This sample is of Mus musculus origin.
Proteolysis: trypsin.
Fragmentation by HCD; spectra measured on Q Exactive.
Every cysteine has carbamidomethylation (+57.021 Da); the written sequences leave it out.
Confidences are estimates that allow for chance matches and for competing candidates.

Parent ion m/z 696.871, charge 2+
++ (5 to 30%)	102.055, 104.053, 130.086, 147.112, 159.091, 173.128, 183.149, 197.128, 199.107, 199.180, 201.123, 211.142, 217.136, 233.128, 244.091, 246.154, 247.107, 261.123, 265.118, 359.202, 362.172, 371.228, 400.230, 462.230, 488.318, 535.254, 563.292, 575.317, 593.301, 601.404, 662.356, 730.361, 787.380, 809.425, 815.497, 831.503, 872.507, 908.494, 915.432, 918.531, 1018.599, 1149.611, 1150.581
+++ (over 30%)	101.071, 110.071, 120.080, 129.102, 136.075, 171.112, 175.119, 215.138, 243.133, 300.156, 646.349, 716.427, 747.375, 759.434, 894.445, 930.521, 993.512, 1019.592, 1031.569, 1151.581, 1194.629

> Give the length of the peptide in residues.
Number of residues: 12.

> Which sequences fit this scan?
TPYTDVN(+0.98)IVTIR - firm

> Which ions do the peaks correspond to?
  136.075 immonium Y
  171.112 a2
  175.119 y1
  199.107 b2
  362.172 b3
  488.318 y4
  601.404 y5
  646.349 y11²⁺
  716.427 y6
  815.497 y7
  930.521 y8
  1031.569 y9
  1194.629 y10